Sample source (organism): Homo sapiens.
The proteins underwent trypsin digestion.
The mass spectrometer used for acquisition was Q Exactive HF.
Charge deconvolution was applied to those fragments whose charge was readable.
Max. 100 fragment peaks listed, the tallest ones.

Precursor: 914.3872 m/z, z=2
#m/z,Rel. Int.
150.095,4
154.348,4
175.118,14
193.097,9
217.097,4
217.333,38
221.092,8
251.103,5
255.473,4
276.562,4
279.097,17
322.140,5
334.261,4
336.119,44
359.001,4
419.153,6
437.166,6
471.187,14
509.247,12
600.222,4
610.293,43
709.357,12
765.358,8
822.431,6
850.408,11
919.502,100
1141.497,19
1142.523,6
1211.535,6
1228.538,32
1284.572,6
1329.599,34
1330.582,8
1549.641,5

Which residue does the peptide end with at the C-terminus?
Arginine (R)

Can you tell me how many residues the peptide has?
It has 15 residues.

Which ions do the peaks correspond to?
175.118: y1; 509.247: y4; 610.293: y5; 709.357: y6; 822.431: y7; 919.502: y8; 1141.497: y9; 1228.538: y10; 1329.599: y11; 279.097: b2; 336.119: b3; 600.222: b5; 1211.535: y10-NH3; 251.103: a2; 193.097: int(GY-CO); 221.092: int(GY); 322.140: int(GYT); 437.166: int(DGYT)

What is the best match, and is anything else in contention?
YDGYTSC[Cysteinyl]PLVTGYNR
Estimated probability: 0.90